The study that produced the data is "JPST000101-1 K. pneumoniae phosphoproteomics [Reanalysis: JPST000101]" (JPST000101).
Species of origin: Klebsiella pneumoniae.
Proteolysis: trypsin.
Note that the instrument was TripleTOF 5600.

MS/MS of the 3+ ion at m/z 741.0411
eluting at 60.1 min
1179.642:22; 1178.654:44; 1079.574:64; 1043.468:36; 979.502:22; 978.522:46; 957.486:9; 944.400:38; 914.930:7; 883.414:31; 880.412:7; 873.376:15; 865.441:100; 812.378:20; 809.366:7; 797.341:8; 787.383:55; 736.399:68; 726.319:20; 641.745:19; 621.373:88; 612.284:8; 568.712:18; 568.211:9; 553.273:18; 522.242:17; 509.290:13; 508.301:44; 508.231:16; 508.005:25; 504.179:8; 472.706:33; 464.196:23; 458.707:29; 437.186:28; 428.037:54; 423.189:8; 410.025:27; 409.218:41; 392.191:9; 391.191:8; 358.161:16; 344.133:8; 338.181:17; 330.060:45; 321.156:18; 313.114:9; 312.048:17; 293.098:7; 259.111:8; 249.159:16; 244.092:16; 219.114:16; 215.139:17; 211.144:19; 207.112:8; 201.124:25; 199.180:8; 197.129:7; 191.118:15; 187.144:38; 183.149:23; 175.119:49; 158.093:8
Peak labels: 158.093 y1-NH3+ | 175.119 y1+ | 187.144 int. TI-CO | 191.118 a2+ | 197.129 int. TI-H2O | 201.124 int. VT | 215.139 int. TI | 219.114 b2+ | 321.156 y2-NH3+ | 338.181 y2+ | 358.161 int. IED | 392.191 y3-NH3+ | 409.218 y3+ | 437.186 b7++ | 464.196 b8-NH3++ | 472.706 b8++ | 522.242 b9++ | 612.284 b5+ | 621.373 y5+ | 726.319 b6+ | 736.399 y6+ | 809.366 b7-CH4SO+ | 865.441 y7+ | 873.376 b7+ | 880.412 b8-CH4SO+ | 944.400 b8+ | 978.522 y8+ | 1043.468 b9+ | 1079.574 y9+ | 1178.654 y10+
What it could be: {"FAQQHNM[Oxidation]AVVTIEDLVAYR": "high, 99%"}
Chemical formula: C98H153N27O30S
Intensity explained: 58%
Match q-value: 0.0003
Measured neutral mass: 2220.101 Da